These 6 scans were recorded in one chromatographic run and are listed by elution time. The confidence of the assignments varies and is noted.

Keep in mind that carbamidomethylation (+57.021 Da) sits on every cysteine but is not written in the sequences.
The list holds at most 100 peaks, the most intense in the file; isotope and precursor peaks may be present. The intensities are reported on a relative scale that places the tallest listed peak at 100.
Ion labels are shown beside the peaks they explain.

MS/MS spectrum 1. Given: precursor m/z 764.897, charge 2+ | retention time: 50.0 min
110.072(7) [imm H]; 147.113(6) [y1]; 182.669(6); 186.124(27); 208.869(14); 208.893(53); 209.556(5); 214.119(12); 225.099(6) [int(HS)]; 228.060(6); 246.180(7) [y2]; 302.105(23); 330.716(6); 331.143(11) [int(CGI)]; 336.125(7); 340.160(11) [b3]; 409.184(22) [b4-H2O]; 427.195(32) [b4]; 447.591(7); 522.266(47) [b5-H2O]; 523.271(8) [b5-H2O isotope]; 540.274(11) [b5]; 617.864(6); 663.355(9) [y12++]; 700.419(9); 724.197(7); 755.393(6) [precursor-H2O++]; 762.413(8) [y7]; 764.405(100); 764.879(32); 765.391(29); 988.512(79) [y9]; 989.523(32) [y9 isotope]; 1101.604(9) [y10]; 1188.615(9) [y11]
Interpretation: TTHSIPESCGIVVK as its M+1 isotope
Chance of being right: 99%
Matched intensity: 48%
Neutral mass: 1527.779 Da (M+1 peak)

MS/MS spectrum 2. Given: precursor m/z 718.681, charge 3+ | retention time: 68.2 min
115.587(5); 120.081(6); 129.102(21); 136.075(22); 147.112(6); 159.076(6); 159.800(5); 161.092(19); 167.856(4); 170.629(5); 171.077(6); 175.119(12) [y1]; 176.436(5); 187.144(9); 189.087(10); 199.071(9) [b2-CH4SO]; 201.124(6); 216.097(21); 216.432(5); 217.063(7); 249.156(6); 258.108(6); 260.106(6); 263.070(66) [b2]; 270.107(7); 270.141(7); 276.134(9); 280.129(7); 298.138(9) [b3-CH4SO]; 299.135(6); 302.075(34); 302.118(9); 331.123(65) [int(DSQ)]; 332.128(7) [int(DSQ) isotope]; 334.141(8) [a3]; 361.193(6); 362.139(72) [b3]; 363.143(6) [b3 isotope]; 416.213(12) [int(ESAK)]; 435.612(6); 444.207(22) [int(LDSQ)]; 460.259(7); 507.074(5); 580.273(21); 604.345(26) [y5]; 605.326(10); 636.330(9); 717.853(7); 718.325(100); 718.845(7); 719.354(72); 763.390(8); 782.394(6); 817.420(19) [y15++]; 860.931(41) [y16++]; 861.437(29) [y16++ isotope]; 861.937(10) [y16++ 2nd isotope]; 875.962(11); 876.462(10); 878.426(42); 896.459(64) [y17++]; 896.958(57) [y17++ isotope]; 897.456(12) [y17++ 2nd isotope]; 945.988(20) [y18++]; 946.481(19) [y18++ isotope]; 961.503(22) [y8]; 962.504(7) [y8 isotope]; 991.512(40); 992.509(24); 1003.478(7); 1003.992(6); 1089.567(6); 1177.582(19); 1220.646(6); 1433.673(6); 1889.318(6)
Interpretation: M(+15.99)DVASASVESAKELDSQTIR as its M+1 isotope
Chance of being right: 90%
Matched intensity: 46%
Neutral mass: 2153.021 Da (M+1 peak)

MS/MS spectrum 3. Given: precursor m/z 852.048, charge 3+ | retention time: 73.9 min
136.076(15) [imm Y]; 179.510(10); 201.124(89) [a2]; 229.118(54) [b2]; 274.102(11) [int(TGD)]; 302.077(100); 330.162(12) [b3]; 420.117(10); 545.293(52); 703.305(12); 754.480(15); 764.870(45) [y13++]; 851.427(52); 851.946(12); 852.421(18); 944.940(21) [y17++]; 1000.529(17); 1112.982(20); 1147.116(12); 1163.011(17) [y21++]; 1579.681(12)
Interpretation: DLTGDYGSTDPYRTGDTIADYEK as its M+1 isotope
Chance of being right: 60%
Neutral mass: 2553.122 Da (M+1 peak)

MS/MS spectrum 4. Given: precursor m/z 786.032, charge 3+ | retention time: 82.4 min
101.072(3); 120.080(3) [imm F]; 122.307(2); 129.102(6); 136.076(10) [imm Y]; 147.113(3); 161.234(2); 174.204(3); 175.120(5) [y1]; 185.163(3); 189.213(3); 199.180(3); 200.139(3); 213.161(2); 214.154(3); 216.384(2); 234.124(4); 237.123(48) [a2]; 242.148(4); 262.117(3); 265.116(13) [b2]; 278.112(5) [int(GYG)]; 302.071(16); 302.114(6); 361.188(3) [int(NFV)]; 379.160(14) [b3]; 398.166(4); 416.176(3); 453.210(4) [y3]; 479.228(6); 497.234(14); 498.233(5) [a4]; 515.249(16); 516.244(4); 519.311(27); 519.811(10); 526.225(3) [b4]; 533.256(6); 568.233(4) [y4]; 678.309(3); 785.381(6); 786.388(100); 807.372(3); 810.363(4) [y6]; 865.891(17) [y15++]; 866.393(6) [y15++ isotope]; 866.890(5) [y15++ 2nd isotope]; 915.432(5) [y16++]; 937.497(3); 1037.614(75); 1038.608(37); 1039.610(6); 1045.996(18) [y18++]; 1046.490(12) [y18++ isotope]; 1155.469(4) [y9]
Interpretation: TYNFVGYGVAKDTEELDYDR as its M+1 isotope
Chance of being right: 90%
Matched intensity: 32%
Neutral mass: 2355.074 Da (M+1 peak)

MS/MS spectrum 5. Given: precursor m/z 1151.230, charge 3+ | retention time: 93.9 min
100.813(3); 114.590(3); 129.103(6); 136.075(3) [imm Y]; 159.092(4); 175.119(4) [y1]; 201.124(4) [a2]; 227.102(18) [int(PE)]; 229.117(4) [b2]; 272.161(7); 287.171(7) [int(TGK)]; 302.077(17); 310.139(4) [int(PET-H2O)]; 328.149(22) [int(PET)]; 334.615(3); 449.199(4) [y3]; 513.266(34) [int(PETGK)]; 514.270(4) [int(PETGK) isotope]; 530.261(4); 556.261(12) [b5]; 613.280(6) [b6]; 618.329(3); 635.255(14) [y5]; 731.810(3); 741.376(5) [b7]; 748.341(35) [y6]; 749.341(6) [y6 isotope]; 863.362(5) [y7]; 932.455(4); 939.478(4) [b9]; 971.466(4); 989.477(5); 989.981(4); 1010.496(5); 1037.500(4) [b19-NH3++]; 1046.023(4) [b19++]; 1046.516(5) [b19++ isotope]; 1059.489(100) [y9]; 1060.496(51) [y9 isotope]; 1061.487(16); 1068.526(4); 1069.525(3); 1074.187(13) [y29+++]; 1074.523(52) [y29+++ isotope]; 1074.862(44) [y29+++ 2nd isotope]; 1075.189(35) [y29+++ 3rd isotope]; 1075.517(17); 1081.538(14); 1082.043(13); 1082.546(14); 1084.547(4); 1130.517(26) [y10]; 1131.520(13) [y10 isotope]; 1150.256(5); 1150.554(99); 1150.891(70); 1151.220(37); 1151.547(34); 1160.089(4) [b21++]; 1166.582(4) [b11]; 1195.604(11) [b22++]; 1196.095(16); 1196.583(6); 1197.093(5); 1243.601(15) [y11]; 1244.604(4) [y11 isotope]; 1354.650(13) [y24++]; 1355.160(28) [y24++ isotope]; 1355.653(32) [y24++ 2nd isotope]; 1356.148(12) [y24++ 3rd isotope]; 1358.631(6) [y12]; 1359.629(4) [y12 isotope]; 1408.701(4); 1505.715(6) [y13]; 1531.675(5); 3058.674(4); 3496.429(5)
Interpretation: LDPETGKPTLNLNDKGSYFDLAPVDLGENCR as its M+3 isotope
Chance of being right: 99%
Matched intensity: 60%
Neutral mass: 3450.668 Da (M+3 peak)

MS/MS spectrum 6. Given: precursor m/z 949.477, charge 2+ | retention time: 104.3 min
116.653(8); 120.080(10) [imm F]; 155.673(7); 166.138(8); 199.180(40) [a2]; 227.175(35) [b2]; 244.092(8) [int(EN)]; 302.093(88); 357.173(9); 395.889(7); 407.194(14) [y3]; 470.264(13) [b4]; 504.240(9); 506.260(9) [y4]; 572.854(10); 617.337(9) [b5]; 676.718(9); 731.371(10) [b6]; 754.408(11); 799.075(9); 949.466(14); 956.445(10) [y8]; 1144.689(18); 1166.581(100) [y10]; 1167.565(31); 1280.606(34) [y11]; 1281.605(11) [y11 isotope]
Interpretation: ILENFNPIYDATVMEK as its M+1 isotope
Chance of being right: 90%
Matched intensity: 56%
Neutral mass: 1896.939 Da (M+1 peak)

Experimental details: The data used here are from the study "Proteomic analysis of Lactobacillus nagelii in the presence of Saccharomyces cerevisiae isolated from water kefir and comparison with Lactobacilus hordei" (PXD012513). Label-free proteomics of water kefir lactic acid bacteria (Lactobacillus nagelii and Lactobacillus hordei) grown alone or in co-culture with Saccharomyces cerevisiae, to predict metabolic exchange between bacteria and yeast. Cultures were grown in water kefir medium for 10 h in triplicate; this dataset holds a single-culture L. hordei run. Conditions of this sample: organism: Liquorilactobacillus hordei; strain: TMW 1.1822; material: whole culture cells; treatment: none (single culture); time: 10 hour; medium: water kefir medium. The protease here was trypsin. Setup: Q Exactive HF, HCD.